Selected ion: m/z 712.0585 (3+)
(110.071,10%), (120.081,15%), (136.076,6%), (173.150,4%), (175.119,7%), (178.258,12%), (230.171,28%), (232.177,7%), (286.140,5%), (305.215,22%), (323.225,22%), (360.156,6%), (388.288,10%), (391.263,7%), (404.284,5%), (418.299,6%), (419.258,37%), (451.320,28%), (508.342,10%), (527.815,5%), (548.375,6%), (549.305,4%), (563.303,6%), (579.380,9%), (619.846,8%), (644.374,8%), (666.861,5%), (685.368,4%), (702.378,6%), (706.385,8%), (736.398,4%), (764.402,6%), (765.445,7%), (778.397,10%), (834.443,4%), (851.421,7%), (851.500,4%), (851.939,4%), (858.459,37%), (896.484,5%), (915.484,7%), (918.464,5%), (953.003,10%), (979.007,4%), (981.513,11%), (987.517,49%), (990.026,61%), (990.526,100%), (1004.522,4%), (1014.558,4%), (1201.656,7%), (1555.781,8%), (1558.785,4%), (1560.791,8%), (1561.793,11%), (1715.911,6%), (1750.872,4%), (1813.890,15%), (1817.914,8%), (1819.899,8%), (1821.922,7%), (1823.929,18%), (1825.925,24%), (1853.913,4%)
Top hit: [TMTpro]-NPFGNVGLLMGEAGK[TMTpro] with a sodium ion in place of a proton (+21.982 Da) (unlocalised)
Confidence in the match: strong, 90%
Runners-up: nothing close
From protein: Very long-chain specific acyl-CoA dehydrogenase, mitochondrial (Acadvl, P50544); Protein's organism: Mus musculus
Peak annotations:
(110.071,10%) [unknown], (120.081,15%) [immonium F], (136.076,6%) [unknown], (173.150,4%) [unknown], (175.119,7%) [unknown], (178.258,12%) [unknown], (230.171,28%) [unknown], (232.177,7%) [unknown], (286.140,5%) [unknown], (305.215,22%) [tag ion], (323.225,22%) [unknown], (360.156,6%) [unknown], (388.288,10%) [unknown], (391.263,7%) [a1+], (404.284,5%) [unknown], (418.299,6%) [unknown], (419.258,37%) [b1+], (451.320,28%) [y1+], (508.342,10%) [y2+], (527.815,5%) [unknown], (548.375,6%) [unknown], (549.305,4%) [unknown], (563.303,6%) [unknown], (579.380,9%) [y3+], (619.846,8%) [unknown], (644.374,8%) [unknown], (666.861,5%) [unknown], (685.368,4%) [unknown], (702.378,6%) [unknown], (706.385,8%) [precursor-NH3+++], (736.398,4%) [y12++], (764.402,6%) [unknown], (765.445,7%) [unknown], (778.397,10%) [unknown], (834.443,4%) [b5+], (851.421,7%) [unknown], (851.500,4%) [unknown], (851.939,4%) [unknown], (858.459,37%) [y14++], (896.484,5%) [unknown], (915.484,7%) [unknown], (918.464,5%) [y6+], (953.003,10%) [unknown], (979.007,4%) [unknown], (981.513,11%) [unknown], (987.517,49%) [unknown], (990.026,61%) [unknown], (990.526,100%) [b7+], (1004.522,4%) [unknown], (1014.558,4%) [unknown], (1201.656,7%) [y9+], (1555.781,8%) [b12+], (1558.785,4%) [unknown], (1560.791,8%) [unknown], (1561.793,11%) [unknown], (1715.911,6%) [y14+], (1750.872,4%) [unknown], (1813.890,15%) [unknown], (1817.914,8%) [unknown], (1819.899,8%) [unknown], (1821.922,7%) [unknown], (1823.929,18%) [unknown], (1825.925,24%) [unknown], (1853.913,4%) [unknown]

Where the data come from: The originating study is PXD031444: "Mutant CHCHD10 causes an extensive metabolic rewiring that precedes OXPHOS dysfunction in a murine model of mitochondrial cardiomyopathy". Species of origin: Mus musculus. Sample conditions: material: heart. For digestion, trypsin was used. Precursors were fragmented using HCD; instrument: Orbitrap Fusion Lumos.